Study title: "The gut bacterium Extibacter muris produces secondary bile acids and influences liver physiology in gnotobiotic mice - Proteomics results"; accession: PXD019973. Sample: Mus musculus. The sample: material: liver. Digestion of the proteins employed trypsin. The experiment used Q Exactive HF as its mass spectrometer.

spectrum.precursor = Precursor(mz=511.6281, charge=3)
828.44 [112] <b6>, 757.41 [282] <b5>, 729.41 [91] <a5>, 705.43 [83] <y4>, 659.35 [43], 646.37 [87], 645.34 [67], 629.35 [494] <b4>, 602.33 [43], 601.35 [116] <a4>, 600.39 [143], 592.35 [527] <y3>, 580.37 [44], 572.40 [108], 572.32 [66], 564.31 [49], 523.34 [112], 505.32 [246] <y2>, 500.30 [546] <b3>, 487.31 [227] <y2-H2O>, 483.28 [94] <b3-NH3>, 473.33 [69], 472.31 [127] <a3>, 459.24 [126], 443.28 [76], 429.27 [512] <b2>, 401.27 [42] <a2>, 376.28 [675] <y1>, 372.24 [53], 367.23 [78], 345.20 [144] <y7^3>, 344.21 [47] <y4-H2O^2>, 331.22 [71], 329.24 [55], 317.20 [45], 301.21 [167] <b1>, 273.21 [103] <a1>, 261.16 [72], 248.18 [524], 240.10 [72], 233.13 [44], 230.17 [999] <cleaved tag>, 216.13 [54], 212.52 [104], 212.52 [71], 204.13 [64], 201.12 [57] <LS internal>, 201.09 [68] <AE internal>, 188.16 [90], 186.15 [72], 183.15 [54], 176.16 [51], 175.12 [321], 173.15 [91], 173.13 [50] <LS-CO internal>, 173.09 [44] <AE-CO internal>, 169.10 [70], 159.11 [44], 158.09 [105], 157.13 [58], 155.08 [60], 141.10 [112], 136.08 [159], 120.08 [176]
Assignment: (+229.16)-AQAEQALSEK(+229.16) (99%)
Modified residues: a TMT 6/10/11-plex tag on the N-terminus and a TMT 6/10/11-plex tag on K10 | Elemental formula: C60[13C]8H115N15[15N]2O22 | Calculated mass: 1531.8612 Da | Precursor error: +0.8 ppm | Explained intensity: 61% | Bond coverage: 9 of 9 | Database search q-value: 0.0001 | Source protein: Melanoma inhibitory activity protein 2 (Mia2, Q91ZV0) | Neutral mass: 1531.862 Da | Order not fixed by the main ion series: none